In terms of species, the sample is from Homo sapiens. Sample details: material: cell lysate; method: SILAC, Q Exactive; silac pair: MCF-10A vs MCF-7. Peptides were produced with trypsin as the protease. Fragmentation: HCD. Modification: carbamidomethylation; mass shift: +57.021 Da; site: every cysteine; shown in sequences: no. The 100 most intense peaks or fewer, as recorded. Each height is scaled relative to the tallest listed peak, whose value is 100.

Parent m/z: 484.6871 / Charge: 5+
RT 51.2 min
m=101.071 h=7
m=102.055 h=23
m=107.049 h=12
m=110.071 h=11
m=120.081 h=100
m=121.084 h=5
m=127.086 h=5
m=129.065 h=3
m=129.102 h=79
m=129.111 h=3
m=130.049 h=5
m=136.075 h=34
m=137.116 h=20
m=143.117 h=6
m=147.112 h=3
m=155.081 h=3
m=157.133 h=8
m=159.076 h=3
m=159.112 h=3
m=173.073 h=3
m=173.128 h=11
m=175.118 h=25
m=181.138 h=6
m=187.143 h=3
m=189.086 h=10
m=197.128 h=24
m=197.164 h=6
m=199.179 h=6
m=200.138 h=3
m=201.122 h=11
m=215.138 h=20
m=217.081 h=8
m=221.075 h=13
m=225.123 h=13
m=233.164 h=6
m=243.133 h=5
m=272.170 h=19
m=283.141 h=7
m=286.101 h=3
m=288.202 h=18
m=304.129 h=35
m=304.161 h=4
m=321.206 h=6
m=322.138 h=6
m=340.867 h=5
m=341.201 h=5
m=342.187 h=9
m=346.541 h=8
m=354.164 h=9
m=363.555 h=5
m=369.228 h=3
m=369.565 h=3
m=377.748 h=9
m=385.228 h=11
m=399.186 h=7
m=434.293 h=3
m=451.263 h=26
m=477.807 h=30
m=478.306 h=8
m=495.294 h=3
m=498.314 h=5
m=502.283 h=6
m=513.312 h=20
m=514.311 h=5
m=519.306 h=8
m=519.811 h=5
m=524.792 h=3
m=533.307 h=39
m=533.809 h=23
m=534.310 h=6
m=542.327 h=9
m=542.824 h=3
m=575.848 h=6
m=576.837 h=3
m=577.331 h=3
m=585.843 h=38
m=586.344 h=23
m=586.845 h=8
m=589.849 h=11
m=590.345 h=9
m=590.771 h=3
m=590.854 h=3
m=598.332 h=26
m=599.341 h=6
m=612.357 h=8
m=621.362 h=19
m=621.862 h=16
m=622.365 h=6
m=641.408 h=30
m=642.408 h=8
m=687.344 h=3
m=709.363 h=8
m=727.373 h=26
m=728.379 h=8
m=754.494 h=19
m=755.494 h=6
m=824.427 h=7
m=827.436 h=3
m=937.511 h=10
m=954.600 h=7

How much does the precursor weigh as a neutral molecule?
Computed: 2418.399 Da. Method: (m/z − 1.00728) × 5.

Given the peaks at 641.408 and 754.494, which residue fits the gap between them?
It works out to 113.086, which fits leucine or isoleucine (L/I) (residue mass 113.084).

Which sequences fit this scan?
{"KLAKKYDAFLASESLIKQIPR": "99%"}

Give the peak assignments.
175.118: y1, 272.170: y2, 513.312: y4, 641.408: y5, 321.206: y5(2+), 754.494: y6, 377.748: y6(2+), 434.293: y7(2+), 954.600: y8, 477.807: y8(2+), 542.327: y9(2+), 585.843: y10(2+), 621.362: y11(2+), 533.307: b9(2+), 589.849: b10(2+), 576.837: y10-H2O(2+), 577.331: y10-NH3(2+), 612.357: y11-H2O(2+), 451.263: b8-NH3(2+), 524.792: b9-NH3(2+), 159.076: internal-AS, 173.128: internal-SL-CO, 189.086: internal-SE-CO, 200.138: internal-AK, 201.122: internal-SL, 217.081: internal-SE, 101.071: Imm-Q, 102.055: Imm-E, 120.081: Imm-F, 129.111: Imm-R, 136.075: Imm-Y, 121.084: Imm-F 13C, 478.306: y8(2+) 13C, 514.311: y4 13C, 533.809: b9(2+) 13C, 534.310: b9(2+) 13C2, 542.824: y9(2+) 13C, 586.344: y10(2+) 13C, 586.845: y10(2+) 13C2, 590.345: b10(2+) 13C, 621.862: y11(2+) 13C, 622.365: y11(2+) 13C2, 642.408: y5 13C, 755.494: y6 13C

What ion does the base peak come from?
The identity of the m/z 120.081 peak is Imm-F: the immonium ion of phenylalanine.

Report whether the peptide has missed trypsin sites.
4, located after K1, K4, K5 and K17.

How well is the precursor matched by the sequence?
The theoretical value, m/z 484.6872, yields a relative error of -0.3 ppm.